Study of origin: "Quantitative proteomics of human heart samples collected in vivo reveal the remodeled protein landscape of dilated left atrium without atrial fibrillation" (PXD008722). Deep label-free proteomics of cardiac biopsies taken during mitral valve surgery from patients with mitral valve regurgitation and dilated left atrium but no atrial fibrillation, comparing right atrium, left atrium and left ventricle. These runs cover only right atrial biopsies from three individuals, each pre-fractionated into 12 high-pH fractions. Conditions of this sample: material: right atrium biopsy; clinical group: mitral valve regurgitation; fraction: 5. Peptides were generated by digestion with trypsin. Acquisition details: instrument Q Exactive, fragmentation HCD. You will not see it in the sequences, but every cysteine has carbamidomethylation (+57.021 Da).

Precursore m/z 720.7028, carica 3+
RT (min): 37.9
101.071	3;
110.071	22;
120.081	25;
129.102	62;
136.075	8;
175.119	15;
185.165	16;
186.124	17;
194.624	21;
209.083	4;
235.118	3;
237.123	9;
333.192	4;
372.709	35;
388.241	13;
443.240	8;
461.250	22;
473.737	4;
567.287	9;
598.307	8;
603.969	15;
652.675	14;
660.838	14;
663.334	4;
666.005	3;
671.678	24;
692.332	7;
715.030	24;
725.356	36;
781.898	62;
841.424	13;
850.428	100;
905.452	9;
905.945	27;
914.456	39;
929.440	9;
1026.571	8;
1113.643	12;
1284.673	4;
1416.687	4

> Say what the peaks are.
y1 +R 175.119; y3 +GR 388.241; y3++ 194.624; y6++ +LQD 372.709; y8++ +SD 473.737; y11++ +NLF 660.838; y12++ +E 725.356; y13++ +I 781.898; y14++ +H 850.428; y15++ +Q 914.456; y16+++ +K 652.675; y17+++ +G 671.678; b3 +FGK 333.192; b4 +Q 461.250; b5 +H 598.307; b12 1416.687; y7-H2O 841.424; y8-NH3 929.440; y15-H2O++ 905.452; y15-NH3++ 905.945; b4-H2O 443.240; p-NH3+++ 715.030; int. GK 186.124; immonium Q 101.071; immonium H 110.071; immonium F 120.081

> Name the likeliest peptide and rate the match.
FGKQHIENLFSDLQDGRR
Reliability: very strong